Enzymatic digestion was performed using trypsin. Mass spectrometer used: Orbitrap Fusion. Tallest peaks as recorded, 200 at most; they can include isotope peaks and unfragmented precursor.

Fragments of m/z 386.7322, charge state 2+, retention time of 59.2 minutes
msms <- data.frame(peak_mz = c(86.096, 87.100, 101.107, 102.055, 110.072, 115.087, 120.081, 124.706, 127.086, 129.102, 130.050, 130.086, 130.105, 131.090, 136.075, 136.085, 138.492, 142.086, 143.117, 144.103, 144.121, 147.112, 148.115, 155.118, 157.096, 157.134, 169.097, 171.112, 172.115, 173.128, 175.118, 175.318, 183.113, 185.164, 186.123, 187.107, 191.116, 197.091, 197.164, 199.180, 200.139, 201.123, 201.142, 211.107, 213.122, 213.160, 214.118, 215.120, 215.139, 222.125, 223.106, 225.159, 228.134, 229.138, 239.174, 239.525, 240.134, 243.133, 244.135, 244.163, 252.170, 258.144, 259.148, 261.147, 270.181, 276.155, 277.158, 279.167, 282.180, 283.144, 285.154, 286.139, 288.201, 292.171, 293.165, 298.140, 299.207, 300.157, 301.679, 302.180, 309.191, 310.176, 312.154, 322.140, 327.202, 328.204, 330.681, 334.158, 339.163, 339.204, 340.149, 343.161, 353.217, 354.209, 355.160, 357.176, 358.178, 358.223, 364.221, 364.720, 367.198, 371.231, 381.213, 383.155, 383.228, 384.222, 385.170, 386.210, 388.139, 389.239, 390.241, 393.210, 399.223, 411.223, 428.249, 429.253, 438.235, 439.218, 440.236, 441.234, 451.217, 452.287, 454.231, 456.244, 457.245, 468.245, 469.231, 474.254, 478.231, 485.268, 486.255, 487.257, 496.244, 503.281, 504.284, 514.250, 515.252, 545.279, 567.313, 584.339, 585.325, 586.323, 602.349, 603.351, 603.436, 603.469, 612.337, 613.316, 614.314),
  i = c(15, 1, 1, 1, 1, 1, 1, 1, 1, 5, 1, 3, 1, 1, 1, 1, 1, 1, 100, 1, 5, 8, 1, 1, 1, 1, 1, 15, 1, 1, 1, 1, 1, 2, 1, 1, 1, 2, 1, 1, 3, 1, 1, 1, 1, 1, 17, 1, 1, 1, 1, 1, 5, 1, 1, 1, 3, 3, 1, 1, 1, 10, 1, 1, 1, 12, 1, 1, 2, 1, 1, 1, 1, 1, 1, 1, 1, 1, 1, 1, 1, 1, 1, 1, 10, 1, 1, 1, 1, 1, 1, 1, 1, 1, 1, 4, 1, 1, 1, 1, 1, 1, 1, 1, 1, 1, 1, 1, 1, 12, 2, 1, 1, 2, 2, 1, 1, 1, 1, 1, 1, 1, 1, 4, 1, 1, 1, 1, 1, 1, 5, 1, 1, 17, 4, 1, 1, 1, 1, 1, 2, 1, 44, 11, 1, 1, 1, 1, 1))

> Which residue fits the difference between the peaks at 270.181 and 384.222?
Observed 114.041, residue mass 114.043, matched to asparagine (N).

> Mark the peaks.
143.117: a2
602.349: y5
503.281: y4
214.118: int(VN)
86.096: Imm-L/I
171.112: b2
389.239: y3
276.155: y2
603.351: y5 M+1
327.202: int(IVN)
258.144: y2-H2O
147.112: y1
228.134: int(NL)
129.102: y1-H2O
144.121: a2 M+1
486.255: y4-NH3
357.176: int(NLE)
504.284: y4 M+1
456.244: int(VNLE)
130.086: y1-NH3
200.139: int(NL-CO)
243.133: int(LE)
390.241: y3 M+1
585.325: y5-NH3
185.164: int(IV-CO)
584.339: y5-H2O
328.204: int(IVN) M+1
186.123: int(VN-CO)
277.158: y2 M+1
487.257: y4-NH3 M+1
215.120: int(VN) M+1
301.679: y5++
102.055: Imm-E
172.115: b2 M+1
270.181: b3
457.245: int(VNLE) M+1
259.148: y2-H2O M+1
293.165: y5-NH3++
215.139: int(LE-CO)
358.178: int(NLE) M+1
213.160: int(IV)
87.100: Imm-L/I M+1
586.323: y5-NH3 M+1
244.135: int(LE) M+1
485.268: y4-H2O
367.198: b4-NH3
371.231: y3-H2O
229.138: int(NL) M+1
148.115: y1 M+1
339.163: int(NLE-H2O)
384.222: b4
302.180: y5++ M+1
358.223: y6++
130.105: y1-H2O M+1
101.107: Imm-K
201.142: int(NL-CO) M+1
252.170: b3-H2O
131.090: y1-NH3 M+1

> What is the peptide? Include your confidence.
GIVNLEK, probability 99%